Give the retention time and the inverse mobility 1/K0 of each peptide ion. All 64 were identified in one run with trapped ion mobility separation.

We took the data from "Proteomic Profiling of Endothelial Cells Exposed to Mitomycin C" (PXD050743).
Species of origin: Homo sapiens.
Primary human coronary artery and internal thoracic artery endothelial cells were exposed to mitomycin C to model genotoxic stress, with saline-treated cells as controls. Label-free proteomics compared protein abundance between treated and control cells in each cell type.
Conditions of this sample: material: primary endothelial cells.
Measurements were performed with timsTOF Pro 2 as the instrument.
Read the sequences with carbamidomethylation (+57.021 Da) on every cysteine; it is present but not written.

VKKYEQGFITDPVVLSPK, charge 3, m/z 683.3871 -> 1/K0 0.934, RT 34.0 min
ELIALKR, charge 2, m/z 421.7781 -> 1/K0 0.788, RT 17.2 min
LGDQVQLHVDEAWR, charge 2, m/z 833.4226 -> 1/K0 1.111, RT 33.8 min
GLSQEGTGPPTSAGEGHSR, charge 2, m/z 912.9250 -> 1/K0 1.104, RT 9.4 min
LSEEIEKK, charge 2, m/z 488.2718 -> 1/K0 0.846, RT 7.7 min
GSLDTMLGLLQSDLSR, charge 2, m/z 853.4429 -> 1/K0 1.117, RT 61.4 min
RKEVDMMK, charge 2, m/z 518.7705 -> 1/K0 0.867, RT 7.0 min
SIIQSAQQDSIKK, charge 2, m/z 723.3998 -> 1/K0 1.027, RT 14.2 min
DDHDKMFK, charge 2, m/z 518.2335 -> 1/K0 0.844, RT 7.9 min
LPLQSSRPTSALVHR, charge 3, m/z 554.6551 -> 1/K0 0.870, RT 18.8 min
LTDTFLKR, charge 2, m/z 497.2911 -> 1/K0 0.880, RT 18.0 min
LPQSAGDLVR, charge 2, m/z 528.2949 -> 1/K0 0.842, RT 20.2 min
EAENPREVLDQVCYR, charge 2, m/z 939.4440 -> 1/K0 1.105, RT 29.4 min
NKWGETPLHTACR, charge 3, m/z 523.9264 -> 1/K0 0.814, RT 13.1 min
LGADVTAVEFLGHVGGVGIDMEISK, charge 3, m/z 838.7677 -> 1/K0 1.131, RT 59.0 min
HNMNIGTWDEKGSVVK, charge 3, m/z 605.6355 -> 1/K0 0.901, RT 21.1 min
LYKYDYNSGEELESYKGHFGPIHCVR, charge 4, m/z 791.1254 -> 1/K0 0.991, RT 29.5 min
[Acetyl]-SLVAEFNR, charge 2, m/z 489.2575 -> 1/K0 0.847, RT 22.0 min
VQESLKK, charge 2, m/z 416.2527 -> 1/K0 0.773, RT 6.0 min
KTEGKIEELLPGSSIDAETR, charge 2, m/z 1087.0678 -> 1/K0 1.221, RT 30.2 min
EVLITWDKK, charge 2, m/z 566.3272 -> 1/K0 0.917, RT 25.1 min
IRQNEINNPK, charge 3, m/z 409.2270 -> 1/K0 0.722, RT 7.0 min
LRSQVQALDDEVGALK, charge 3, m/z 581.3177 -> 1/K0 0.770, RT 31.1 min
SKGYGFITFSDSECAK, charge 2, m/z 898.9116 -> 1/K0 1.141, RT 31.5 min
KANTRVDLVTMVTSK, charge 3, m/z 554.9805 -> 1/K0 0.776, RT 26.6 min
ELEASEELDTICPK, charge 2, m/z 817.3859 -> 1/K0 1.091, RT 31.9 min
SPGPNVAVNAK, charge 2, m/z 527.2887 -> 1/K0 0.869, RT 12.0 min
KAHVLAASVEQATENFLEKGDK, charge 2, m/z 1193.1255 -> 1/K0 1.426, RT 38.5 min
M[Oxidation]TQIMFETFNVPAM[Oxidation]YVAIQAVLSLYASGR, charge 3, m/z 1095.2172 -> 1/K0 1.123, RT 64.3 min
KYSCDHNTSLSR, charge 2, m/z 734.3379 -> 1/K0 0.988, RT 6.5 min
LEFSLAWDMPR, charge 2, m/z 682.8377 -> 1/K0 0.961, RT 55.5 min
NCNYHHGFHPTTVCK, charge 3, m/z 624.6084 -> 1/K0 0.857, RT 8.2 min
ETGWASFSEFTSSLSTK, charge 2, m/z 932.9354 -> 1/K0 1.149, RT 53.8 min
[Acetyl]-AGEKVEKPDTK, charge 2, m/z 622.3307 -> 1/K0 0.921, RT 7.4 min
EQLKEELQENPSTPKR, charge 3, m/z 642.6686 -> 1/K0 0.892, RT 12.4 min
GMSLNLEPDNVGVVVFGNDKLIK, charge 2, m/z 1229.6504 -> 1/K0 1.345, RT 56.6 min
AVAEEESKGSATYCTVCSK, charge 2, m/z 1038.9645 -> 1/K0 1.193, RT 10.9 min
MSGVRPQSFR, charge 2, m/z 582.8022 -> 1/K0 0.921, RT 12.4 min
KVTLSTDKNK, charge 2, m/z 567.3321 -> 1/K0 0.884, RT 6.1 min
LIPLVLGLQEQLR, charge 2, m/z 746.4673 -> 1/K0 1.112, RT 59.7 min
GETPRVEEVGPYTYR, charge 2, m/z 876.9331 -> 1/K0 1.103, RT 21.2 min
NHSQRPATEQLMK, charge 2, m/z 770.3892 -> 1/K0 1.034, RT 8.8 min
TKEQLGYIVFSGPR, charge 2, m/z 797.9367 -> 1/K0 1.065, RT 35.6 min
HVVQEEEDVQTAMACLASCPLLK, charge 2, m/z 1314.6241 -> 1/K0 1.368, RT 53.6 min
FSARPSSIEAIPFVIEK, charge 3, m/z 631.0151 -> 1/K0 0.881, RT 49.1 min
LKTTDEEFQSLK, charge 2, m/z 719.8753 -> 1/K0 1.071, RT 18.6 min
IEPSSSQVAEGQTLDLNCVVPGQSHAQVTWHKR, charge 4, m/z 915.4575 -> 1/K0 1.044, RT 34.1 min
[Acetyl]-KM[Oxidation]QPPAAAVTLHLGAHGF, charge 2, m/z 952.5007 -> 1/K0 1.184, RT 58.4 min
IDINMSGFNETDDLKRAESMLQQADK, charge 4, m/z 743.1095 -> 1/K0 0.957, RT 53.4 min
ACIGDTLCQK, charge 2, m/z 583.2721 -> 1/K0 0.905, RT 14.9 min
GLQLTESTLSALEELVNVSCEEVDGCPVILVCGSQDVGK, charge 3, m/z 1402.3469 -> 1/K0 1.312, RT 63.9 min
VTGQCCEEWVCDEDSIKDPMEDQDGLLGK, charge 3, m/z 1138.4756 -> 1/K0 1.065, RT 43.4 min
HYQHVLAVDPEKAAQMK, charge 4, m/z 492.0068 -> 1/K0 0.847, RT 19.4 min
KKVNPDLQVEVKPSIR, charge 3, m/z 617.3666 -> 1/K0 0.919, RT 18.8 min
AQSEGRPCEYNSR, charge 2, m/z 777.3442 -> 1/K0 1.018, RT 6.3 min
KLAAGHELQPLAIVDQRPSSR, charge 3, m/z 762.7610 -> 1/K0 1.052, RT 28.3 min
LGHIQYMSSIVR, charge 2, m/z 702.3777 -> 1/K0 1.020, RT 28.8 min
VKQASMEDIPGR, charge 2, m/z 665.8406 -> 1/K0 0.973, RT 13.2 min
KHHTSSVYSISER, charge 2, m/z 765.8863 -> 1/K0 1.034, RT 8.1 min
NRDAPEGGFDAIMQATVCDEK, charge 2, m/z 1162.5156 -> 1/K0 1.239, RT 41.1 min
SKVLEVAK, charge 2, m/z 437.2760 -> 1/K0 0.793, RT 9.4 min
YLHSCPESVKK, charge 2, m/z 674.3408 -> 1/K0 0.970, RT 7.0 min
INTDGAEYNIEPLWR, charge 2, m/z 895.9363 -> 1/K0 1.111, RT 45.0 min
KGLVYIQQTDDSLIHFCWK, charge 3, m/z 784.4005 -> 1/K0 1.036, RT 50.2 min